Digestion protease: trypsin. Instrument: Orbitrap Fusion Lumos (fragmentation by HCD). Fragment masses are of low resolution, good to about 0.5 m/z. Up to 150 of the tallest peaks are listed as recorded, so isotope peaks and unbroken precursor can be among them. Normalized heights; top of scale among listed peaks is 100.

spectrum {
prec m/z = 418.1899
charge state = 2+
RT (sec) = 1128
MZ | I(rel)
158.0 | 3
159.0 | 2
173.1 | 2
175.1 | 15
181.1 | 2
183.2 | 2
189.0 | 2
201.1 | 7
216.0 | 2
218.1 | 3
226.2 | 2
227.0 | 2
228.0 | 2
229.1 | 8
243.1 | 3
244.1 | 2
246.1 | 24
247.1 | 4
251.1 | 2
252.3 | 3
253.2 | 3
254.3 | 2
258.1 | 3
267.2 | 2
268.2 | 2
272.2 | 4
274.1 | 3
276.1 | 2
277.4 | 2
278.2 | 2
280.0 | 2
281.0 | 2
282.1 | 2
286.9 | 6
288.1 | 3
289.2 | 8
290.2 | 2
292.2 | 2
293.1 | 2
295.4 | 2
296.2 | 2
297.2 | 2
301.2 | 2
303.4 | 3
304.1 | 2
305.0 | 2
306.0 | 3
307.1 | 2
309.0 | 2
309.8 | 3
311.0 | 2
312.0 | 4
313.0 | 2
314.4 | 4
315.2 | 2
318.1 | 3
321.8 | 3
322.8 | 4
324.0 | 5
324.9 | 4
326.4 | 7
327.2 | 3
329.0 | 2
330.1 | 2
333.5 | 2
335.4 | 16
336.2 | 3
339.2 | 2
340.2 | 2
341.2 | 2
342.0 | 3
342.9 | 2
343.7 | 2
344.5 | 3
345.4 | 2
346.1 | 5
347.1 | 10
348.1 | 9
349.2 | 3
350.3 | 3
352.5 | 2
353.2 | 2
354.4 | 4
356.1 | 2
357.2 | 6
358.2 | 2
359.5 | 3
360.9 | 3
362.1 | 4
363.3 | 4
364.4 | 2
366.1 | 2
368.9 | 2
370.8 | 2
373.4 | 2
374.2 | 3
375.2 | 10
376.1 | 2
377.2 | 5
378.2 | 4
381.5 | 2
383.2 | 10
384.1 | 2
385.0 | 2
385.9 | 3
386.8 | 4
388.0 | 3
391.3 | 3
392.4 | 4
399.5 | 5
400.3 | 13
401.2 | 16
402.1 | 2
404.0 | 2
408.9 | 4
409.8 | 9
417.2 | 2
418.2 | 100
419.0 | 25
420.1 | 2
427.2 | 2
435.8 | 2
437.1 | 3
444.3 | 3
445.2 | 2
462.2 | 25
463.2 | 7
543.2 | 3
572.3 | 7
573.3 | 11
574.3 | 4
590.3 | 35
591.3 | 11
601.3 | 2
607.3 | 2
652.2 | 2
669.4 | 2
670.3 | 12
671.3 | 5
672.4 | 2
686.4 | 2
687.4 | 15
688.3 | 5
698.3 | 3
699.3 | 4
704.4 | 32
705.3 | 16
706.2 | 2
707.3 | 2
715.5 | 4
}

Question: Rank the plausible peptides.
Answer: MNQSEAR (99%)

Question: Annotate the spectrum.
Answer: y5 (590.3), y6 (704.4), y4 (462.2), b2 or y2 (246.1), y6 isotope (705.3), y1 (175.1), y5 isotope (591.3), y5-NH3 or b5-NH3 (573.3), y3 (375.2), b2-NH3 (229.1), y4 isotope (463.2), a3 (346.1), b3 (374.2), a2 (218.1), y3 isotope (376.1)

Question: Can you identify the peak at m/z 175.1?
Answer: Peak m/z 175.1 -> y1: the last residue (R), charge 1+.

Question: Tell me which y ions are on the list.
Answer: y1, y3, y4, y5 and y6.

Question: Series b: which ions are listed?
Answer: b3.

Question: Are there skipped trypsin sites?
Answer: Count: 0.